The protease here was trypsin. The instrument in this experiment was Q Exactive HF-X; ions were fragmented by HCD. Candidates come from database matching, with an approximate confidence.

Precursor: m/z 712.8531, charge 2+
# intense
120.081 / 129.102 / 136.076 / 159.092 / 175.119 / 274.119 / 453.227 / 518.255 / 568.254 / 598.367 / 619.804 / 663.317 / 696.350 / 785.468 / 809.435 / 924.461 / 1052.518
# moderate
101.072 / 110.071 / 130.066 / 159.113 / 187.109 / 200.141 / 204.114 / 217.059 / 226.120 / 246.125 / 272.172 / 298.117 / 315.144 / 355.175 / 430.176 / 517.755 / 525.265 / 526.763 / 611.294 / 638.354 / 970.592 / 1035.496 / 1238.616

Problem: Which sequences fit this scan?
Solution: VSWQDLKDFMR
Conf.: almost certain, 99%

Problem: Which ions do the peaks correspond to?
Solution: y1 at 175.119, y3 at 453.227, y4 at 568.254, y5 at 696.350, y6 at 809.435, y7 at 924.461, y8 at 1052.518, y8++ at 526.763, y9++ at 619.804, y10++ at 663.317, b2 at 187.109, y8-NH3 at 1035.496, y8-H2O++ at 517.755, y8-NH3++ at 518.255, y9-NH3++ at 611.294, b3-H2O at 355.175, a2 at 159.113, int. SW-CO at 246.125, int. SW at 274.119, int. WQ at 315.144, immonium Q at 101.072, immonium F at 120.081, immonium W at 159.092

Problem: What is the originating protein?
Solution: Serine/arginine-rich splicing factor 5 (Srsf5, O35326), residues 119 to 129.